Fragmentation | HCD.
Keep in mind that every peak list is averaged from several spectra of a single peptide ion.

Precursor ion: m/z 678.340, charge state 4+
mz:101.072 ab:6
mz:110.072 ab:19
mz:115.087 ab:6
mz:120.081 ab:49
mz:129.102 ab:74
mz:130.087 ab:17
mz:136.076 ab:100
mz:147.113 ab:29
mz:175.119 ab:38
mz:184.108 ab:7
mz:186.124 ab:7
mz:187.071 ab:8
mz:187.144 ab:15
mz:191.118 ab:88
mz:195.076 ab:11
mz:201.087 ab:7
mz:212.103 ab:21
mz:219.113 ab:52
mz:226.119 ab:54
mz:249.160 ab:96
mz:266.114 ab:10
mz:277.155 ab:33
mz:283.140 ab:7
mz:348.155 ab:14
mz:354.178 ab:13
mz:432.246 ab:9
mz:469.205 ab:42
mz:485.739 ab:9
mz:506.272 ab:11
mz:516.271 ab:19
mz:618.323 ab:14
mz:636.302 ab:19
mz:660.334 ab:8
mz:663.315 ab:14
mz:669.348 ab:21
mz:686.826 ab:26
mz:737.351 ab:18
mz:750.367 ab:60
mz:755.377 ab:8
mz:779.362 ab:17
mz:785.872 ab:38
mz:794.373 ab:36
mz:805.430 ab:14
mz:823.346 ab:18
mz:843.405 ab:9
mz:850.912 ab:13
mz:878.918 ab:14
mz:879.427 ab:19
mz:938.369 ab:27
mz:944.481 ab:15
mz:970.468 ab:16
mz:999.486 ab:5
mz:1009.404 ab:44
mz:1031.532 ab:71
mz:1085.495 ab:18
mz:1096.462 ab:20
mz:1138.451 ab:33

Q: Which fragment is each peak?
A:
m/z 147.113: y1 +K
m/z 618.323: y5
m/z 755.377: y6 +H
m/z 970.468: y8 +TN
m/z 485.739: y8^2+
m/z 1085.495: y9 +D
m/z 636.302: y11^2+ +SV
m/z 686.826: y12^2+ +T
m/z 737.351: y13^2+ +T
m/z 794.373: y14^2+ +N
m/z 850.912: y15^2+ +I
m/z 212.103: b2 +NP
m/z 283.140: b3 +A
m/z 354.178: b4 +A
m/z 469.205: b5 +D
m/z 129.102: y1-H2O
m/z 130.087: y1-NH3
m/z 999.486: y18-NH3^2+
m/z 195.076: b2-NH3
m/z 266.114: b3-NH3
m/z 184.108: a2
m/z 110.072: imm(H)

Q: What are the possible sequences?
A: {"NPAADKVNVTINTTSVDTNHAERDK": 0.99}